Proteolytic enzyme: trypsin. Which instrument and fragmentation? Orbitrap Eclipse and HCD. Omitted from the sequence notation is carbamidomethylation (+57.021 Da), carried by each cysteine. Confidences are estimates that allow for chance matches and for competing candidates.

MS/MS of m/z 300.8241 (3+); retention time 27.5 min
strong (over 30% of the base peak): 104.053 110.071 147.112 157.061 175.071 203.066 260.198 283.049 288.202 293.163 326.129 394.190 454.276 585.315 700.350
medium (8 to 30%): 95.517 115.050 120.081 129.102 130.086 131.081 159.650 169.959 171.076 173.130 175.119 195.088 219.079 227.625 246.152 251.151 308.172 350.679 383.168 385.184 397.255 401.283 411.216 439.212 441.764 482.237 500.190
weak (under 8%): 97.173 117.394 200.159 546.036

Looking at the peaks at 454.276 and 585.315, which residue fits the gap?
Between the peaks lies a gap of 131.039, matching methionine (M), for which the residue mass is 131.040.

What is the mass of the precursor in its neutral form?
899.450 Da, where the mass equals 3 times (m/z − 1.00728).

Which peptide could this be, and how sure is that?
ISDMGHLK (99%)

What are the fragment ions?
- 104.053: imm. M
- 110.071: imm. H
- 129.102: y1-H2O+
- 130.086: y1-NH3+
- 147.112: y1+
- 173.130: a2+
- 175.071: int SD-CO
- 195.088: int GH
- 203.066: int SD
- 251.151: int HL
- 260.198: y2+
- 293.163: y5++
- 308.172: int GHL
- 326.129: int MGH
- 350.679: y6++
- 385.184: y7-H2O++
- 394.190: y7++
- 397.255: y3+
- 439.212: int MGHL
- 454.276: y4+
- 585.315: y5+
- 700.350: y6+